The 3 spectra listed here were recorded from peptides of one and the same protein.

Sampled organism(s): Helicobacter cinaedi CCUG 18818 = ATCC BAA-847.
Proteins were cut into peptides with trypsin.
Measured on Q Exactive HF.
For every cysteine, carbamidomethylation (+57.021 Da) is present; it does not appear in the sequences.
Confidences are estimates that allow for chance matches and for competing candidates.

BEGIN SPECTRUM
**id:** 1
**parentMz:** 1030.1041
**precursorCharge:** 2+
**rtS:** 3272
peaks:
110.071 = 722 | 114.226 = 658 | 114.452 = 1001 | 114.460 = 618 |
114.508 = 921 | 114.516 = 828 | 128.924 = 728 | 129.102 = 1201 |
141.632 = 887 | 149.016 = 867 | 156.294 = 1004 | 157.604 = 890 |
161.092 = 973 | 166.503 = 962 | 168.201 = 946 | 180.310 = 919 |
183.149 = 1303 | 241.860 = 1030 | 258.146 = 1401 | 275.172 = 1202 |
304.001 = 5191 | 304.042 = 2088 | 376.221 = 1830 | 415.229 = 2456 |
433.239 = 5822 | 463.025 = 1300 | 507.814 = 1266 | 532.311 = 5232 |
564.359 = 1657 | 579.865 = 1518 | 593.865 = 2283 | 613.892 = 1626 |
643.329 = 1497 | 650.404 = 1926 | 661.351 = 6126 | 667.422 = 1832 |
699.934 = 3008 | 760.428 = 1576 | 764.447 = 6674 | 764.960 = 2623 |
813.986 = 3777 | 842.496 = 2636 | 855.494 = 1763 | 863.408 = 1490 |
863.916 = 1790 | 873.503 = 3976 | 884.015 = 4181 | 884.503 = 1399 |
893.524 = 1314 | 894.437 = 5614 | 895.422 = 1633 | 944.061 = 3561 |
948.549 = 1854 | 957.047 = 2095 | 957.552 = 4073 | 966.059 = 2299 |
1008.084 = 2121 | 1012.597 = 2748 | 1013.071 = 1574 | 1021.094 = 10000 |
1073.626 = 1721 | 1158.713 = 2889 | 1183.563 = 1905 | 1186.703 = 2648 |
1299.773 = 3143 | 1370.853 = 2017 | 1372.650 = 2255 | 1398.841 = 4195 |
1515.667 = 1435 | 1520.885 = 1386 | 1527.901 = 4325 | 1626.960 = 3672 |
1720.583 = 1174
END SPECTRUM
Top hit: ATPIRKPTAHILVEVGTQK (prob. 99%)
Fragment assignments: 110.071 Imm-H, 129.102 y1-H2O, 258.146 y2-NH3, 275.172 y2, 376.221 y3, 415.229 y4-H2O, 433.239 y4, 532.311 y5, 593.865 b11²⁺, 643.329 y6-H2O, 650.404 b12²⁺, 661.351 y6, 667.422 b6, 699.934 b13²⁺, 760.428 y7, 764.447 b14²⁺, 813.986 b15²⁺, 842.496 b16²⁺, 855.494 y8-H2O, 873.503 y8, 884.015 b17-H2O²⁺, 884.503 b17-NH3²⁺, 944.061 y17²⁺, 948.549 b18-NH3²⁺, 957.047 b18²⁺, 957.552 b18²⁺ iso1, 1021.094 prec-H2O²⁺, 1073.626 b10, 1158.713 a11, 1186.703 b11, 1299.773 b12, 1370.853 a13, 1398.841 b13, 1520.885 y14, 1527.901 b14, 1626.960 b15

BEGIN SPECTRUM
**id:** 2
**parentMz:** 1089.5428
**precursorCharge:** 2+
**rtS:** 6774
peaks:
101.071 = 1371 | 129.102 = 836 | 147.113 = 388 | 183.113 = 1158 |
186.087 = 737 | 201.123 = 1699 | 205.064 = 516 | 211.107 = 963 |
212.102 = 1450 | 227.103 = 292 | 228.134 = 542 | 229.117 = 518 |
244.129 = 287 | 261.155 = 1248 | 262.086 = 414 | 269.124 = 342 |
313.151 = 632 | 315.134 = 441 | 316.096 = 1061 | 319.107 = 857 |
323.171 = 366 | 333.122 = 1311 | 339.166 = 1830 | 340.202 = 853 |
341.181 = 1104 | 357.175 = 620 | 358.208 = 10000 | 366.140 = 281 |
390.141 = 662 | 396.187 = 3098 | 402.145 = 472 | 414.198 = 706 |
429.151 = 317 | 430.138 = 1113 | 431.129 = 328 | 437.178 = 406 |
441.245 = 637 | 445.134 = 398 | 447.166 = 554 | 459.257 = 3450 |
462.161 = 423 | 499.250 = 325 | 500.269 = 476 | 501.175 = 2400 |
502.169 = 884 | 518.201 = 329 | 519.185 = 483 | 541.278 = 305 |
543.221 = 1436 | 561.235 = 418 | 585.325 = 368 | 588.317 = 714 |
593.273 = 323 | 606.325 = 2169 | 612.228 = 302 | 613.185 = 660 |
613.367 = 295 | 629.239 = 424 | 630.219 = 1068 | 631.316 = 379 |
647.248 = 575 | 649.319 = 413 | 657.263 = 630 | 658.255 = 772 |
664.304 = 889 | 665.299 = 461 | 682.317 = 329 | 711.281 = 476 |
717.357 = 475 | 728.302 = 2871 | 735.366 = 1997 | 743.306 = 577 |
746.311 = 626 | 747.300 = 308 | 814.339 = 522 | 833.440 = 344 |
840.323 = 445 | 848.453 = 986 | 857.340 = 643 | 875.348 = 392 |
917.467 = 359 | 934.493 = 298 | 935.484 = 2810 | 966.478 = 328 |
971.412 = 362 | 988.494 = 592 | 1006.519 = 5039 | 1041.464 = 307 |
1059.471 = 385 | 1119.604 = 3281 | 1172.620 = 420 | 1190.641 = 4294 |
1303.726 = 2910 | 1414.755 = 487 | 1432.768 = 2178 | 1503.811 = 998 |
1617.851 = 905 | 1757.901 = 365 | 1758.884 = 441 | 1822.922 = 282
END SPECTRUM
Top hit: EVQGM[Oxidation]NAELAIASLEFTPNK (prob. 99%)
Fragment assignments: 101.071 Imm-Q, 129.102 y1-H2O, 147.113 y1, 186.087 int. QG, 201.123 a2, 205.064 int. GM[Oxidation], 211.107 b2-H2O, 212.102 int. PN, 228.134 int. VQ, 229.117 b2, 244.129 y2-NH3, 261.155 y2, 262.086 int. M[Oxidation]N, 313.151 int. TPN, 319.107 int. GM[Oxidation]N, 333.122 int. QGM[Oxidation], 339.166 b3-H2O, 341.181 y3-NH3, 357.175 b3, 358.208 y3, 390.141 int. GM[Oxidation]NA, 396.187 b4-H2O, 414.198 b4, 441.245 y4-H2O, 447.166 int. QGM[Oxidation]N, 459.257 y4, 543.221 b5-H2O, 561.235 b5, 588.317 y5-H2O, 606.325 y5, 657.263 b6-H2O, 658.255 b6-NH3, 682.317 b7-CH4SO, 717.357 y6-H2O, 728.302 b7-H2O, 735.366 y6, 746.311 b7, 848.453 y7, 857.340 b8-H2O, 875.348 b8, 917.467 y8-H2O, 935.484 y8, 966.478 y18-H2O²⁺, 971.412 b9-NH3, 1006.519 y9, 1041.464 b10-H2O, 1059.471 b10, 1119.604 y10, 1172.620 y11-H2O, 1190.641 y11, 1303.726 y12, 1414.755 y13-H2O, 1432.768 y13, 1503.811 y14, 1617.851 y15, 1757.901 y17-CH4SO

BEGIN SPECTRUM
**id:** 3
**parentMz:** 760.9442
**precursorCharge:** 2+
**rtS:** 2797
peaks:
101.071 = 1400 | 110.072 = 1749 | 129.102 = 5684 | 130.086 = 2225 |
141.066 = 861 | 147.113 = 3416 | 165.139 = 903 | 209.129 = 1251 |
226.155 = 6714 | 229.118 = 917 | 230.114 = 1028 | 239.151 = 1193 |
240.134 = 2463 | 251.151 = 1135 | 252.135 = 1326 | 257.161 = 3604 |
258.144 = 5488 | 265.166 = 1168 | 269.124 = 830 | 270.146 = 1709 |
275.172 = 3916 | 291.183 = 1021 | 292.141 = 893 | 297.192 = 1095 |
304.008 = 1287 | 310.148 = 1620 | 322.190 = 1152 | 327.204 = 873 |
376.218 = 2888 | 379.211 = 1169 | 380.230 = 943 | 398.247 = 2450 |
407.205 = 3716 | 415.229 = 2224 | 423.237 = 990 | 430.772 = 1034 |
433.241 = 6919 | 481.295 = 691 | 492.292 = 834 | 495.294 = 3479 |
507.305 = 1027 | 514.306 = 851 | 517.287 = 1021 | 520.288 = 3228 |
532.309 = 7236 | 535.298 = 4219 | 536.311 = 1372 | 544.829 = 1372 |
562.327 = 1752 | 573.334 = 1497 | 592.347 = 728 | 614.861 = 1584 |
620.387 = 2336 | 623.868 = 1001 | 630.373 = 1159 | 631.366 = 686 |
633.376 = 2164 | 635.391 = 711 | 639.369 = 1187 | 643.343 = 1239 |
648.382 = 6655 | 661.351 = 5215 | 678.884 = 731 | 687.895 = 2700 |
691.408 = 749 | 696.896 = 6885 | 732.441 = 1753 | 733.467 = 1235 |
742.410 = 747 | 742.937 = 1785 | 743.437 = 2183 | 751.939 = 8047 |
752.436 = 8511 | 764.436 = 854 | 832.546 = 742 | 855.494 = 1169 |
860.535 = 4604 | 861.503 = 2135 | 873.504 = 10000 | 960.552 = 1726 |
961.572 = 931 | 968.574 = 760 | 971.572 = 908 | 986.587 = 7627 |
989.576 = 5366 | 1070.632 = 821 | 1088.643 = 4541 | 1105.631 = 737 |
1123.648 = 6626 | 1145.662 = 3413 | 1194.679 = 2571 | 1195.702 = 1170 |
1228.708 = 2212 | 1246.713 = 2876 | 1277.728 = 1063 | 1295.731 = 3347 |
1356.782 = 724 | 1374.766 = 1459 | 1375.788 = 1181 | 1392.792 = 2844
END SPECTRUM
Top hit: KPTAHILVEVGTQK (prob. 99%)
Fragment assignments: 101.071 Imm-Q, 110.072 Imm-H, 129.102 y1-H2O, 130.086 y1-NH3, 147.113 y1, 209.129 b2-NH3, 226.155 b2, 229.118 int. VE, 230.114 int. TQ, 251.151 int. HI, 252.135 int. PTA-H2O, 257.161 y2-H2O, 258.144 y2-NH3, 270.146 int. PTA, 275.172 y2, 292.141 int. TAH-H2O, 310.148 int. TAH, 322.190 int. AHI, 327.204 b3, 376.218 y3, 380.230 b4-H2O, 407.205 int. PTAH, 415.229 y4-H2O, 423.237 int. TAHI, 430.772 b8²⁺, 433.241 y4, 495.294 b9²⁺, 507.305 a5, 517.287 b5-H2O, 520.288 int. PTAHI, 532.309 y5, 535.298 b5, 536.311 b10-NH3²⁺, 544.829 b10²⁺, 562.327 y10²⁺, 573.334 b11²⁺, 614.861 b12-H2O²⁺, 620.387 a6, 623.868 b12²⁺, 630.373 b6-H2O, 633.376 int. PTAHIL, 639.369 y12-H2O²⁺, 643.343 y6-H2O, 648.382 b6, 661.351 y6, 678.884 b13-H2O²⁺, 687.895 b13²⁺, 696.896 y13²⁺, 742.410 y7-H2O, 751.939 prec-H2O²⁺, 752.436 prec-NH3²⁺, 832.546 a8, 855.494 y8-H2O, 860.535 b8, 873.504 y8, 968.574 y9-H2O, 971.572 b9-H2O, 986.587 y9, 989.576 b9, 1070.632 b10-H2O, 1088.643 b10, 1105.631 y10-H2O, 1123.648 y10, 1145.662 b11, 1194.679 y11, 1228.708 b12-H2O, 1246.713 b12, 1277.728 y12-H2O, 1295.731 y12, 1374.766 b13, 1392.792 y13

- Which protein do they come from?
  Large ribosomal subunit protein uL22 (rplV, A0AAI8MLL1).

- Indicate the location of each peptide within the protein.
  EVQGMNAELAIASLEFTPNK (22-41), ATPIRKPTAHILVEVGTQK (88-106), KPTAHILVEVGTQK (93-106).

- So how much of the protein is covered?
  In residues: 39 of 184, or 21%.